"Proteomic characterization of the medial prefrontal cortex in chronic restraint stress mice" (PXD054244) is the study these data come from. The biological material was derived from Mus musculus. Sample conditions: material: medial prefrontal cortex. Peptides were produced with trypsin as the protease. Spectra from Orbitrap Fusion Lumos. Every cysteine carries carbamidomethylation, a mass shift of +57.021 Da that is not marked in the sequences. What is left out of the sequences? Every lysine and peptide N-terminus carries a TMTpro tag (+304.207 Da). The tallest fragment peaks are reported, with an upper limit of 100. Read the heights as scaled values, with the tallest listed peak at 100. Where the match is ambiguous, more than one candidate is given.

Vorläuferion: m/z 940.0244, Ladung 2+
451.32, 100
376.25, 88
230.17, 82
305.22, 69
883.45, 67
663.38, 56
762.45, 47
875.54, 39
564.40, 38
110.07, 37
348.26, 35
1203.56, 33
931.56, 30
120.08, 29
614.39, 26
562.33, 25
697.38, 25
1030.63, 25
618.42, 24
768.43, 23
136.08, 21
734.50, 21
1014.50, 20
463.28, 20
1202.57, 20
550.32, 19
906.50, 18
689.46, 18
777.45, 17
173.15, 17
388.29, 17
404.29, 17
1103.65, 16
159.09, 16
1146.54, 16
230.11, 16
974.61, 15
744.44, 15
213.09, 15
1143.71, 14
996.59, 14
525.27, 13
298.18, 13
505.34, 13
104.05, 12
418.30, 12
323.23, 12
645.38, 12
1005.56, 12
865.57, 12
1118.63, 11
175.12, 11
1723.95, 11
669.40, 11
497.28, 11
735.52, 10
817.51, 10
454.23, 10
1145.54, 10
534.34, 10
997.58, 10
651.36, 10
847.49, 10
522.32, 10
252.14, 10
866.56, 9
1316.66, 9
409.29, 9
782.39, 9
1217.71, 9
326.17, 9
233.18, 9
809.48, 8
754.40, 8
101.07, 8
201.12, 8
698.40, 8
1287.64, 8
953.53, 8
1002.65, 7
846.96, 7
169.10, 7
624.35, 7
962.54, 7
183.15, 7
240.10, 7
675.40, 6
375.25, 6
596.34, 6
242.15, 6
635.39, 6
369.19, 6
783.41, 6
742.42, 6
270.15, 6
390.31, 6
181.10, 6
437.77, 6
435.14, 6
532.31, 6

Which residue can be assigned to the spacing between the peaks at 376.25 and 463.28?
A residue mass of 87.03, that of serine (S), matches the observed gap of 87.03.

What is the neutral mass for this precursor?
The value is 1878.034 Da, the product of (m/z − 1.00728) and 2.

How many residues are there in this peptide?
Residues: 12.

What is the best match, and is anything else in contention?
ASSFADMMGILK
Confidence: 0.99

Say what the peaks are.
104.05: imm M; 120.08: imm F; 305.22: tag ion; 348.26: a1; 376.25: b1; 451.32: y1; 463.28: b2; 522.32: a3; 532.31: b3-H2O; 550.32: b3; 564.40: y2; 697.38: b4; 734.50: y4; 768.43: b5; 883.45: b6; 996.59: y6; 1014.50: b7; 1145.54: b8; 1202.57: b9

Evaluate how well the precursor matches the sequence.
Calc. m/z 940.0193, error +5.4 ppm.